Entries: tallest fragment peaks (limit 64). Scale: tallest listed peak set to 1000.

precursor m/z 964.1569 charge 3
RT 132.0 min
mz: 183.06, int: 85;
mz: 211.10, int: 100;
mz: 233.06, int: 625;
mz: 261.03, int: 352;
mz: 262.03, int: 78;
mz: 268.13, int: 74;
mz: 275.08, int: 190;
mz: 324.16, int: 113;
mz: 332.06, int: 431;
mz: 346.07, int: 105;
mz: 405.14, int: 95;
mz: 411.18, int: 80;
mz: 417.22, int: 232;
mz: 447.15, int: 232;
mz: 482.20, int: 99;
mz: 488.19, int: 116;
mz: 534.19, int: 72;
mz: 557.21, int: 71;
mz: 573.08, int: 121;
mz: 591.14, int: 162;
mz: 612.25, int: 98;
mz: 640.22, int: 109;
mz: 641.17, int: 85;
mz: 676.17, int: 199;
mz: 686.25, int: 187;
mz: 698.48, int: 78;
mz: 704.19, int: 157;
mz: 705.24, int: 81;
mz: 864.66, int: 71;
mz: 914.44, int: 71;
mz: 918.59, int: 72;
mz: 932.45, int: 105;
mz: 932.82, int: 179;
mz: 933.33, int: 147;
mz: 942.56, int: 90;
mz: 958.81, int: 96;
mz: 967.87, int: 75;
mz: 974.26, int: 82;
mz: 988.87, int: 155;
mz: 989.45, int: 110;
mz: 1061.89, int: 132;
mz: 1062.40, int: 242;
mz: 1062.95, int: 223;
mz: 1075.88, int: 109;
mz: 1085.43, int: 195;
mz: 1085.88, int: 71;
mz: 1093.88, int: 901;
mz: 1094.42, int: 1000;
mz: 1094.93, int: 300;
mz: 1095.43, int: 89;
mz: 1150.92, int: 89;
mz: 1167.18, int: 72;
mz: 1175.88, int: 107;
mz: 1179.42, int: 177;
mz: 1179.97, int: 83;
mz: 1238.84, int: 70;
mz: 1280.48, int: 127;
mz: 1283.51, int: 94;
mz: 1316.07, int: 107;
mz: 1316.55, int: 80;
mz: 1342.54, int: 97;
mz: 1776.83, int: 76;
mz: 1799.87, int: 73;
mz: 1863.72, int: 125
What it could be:
1. M(ox)LADSGLPIISADTM(ox)EEAAQKVVAAAAGK	firm, 99%
Mods: oxidation on M1 and oxidation on M15
Formula: C122H208N32O44S2
Monoisotopic mass: 2889.4464 Da
Precursor mass error: +0.9 ppm
Explained intensity: 53%
Bond coverage: 15 of 28
Organism: Cupriavidus necator
Measured neutral mass: 2889.449 Da
Order not shown by the fragments: M1-L2, P8-I9, A12-M15, E16-A19, Q20-V23, A27-K29
Identified fragments: 233.06 [a2+], 261.03 [b2+], 275.08 [y3+], 332.06 [b3+], 346.07 [y4+], 417.22 [y5+], 447.15 [b4+], 488.19 [y6+], 534.19 [b5+], 573.08 [b6-H2O+], 591.14 [b6+], 686.25 [y8+ or b7-H2O+], 704.19 [b7+], 705.24 [b7+ iso1], 914.44 [b9+], 932.82 [y19++], 942.56 [y10+], 988.87 [y20++], 1085.43 [y22-NH3++ or y22-H2O++], 1093.88 [y22++], 1150.92 [y23++], 1179.42 [y24++], 1280.48 [y26++], 1316.07 [y27++], 1342.54 [y14+], 1776.83 [y18+], 1863.72 [y19+]

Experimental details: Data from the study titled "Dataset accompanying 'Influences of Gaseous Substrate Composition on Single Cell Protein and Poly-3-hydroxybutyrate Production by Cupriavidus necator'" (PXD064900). The sample material stems from Cupriavidus necator H16. The sample: strain: H16 (ATCC 17699); material: cell pellet; medium: defined minimal medium DSM 55 modified. For digestion, trypsin was used. For these measurements the instrument was Orbitrap Fusion Lumos. Fragment tolerance: 0.5 m/z.